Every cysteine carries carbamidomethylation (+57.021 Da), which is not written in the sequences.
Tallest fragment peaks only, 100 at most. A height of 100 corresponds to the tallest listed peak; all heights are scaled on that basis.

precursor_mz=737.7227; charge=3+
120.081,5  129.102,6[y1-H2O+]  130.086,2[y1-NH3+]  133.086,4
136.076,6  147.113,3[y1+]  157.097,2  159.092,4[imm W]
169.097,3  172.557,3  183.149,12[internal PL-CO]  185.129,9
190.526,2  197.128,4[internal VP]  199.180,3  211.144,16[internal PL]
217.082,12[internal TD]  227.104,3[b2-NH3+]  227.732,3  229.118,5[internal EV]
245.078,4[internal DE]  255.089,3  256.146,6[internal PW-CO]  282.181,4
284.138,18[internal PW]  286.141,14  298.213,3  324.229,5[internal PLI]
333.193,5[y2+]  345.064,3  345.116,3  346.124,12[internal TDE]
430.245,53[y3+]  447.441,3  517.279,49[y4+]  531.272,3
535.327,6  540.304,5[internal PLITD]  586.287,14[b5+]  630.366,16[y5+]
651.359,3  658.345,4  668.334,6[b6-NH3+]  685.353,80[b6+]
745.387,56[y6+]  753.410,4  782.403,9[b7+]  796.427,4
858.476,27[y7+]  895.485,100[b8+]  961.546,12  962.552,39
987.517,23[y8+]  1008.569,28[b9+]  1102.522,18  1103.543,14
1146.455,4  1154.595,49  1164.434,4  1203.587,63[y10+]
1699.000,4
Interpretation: KDVNEVPLITDEIDISPWK - 0.99
Molecular formula: C100H159N23O33
Intensity explained: 73%
Bonds covered: 13 of 18
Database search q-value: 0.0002
Precursor neutral mass: 2210.146 Da
Stretches of unproven order: K1-E5, T10-D11

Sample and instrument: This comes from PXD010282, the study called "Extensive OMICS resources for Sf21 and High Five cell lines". The study's record names Spodoptera frugiperda and Trichoplusia ni. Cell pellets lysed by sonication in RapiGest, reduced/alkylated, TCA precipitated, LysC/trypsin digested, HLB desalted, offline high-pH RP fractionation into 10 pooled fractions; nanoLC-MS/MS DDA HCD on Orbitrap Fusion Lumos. The sample: strain: High Five; material: cells; extract: tryptic peptides, high pH reversed-phase prefractionated; method: MaxQuant Andromeda peak list, HCD FTMS. Digestion was done with trypsin. Fragment m/z values are singly charged equivalents where a charge could be assigned, and as recorded otherwise.